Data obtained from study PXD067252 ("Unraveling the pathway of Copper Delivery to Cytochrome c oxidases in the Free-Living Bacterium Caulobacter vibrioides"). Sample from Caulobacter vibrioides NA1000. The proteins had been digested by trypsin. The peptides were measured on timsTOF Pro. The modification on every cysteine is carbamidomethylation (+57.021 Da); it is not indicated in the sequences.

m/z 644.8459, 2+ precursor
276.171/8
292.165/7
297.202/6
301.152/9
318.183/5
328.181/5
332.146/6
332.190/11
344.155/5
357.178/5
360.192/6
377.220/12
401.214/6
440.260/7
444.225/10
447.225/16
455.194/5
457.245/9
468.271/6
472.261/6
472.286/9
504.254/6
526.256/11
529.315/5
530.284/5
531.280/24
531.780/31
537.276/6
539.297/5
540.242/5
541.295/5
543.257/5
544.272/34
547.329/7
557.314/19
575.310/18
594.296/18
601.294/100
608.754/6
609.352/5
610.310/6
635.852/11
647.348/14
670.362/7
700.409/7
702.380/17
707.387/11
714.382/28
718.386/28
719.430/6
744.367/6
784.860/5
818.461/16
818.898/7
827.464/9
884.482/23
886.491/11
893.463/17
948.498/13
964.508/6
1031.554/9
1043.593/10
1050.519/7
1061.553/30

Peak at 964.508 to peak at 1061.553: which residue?
The gap comes to 97.045. The residue that fits is proline (P), residue mass 97.053.

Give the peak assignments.
276.171 (y2 +TR) | 537.276 (y5 +GFG) | 594.296 (y6 +G) | 707.387 (y7 +L) | 893.463 (y8 +W) | 964.508 (y9 +A) | 1061.553 (y10 +P) | 531.280 (y10(2+)) | 531.780 (y10(2+)+i)

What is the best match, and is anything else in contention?
NLPAWLGGFGTR
Probability: 99%

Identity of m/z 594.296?
m/z 594.296 is assigned as y6, that is, the last 6 residues (GGFGTR), charge 1+.

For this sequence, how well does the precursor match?
Calculation gives m/z 644.8435, hence an error of +3.8 ppm.

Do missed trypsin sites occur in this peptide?
No missed cleavages.

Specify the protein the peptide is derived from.
TonB-dependent receptor (CCNA_01047, A0A0H3C715), residues 752 to 763.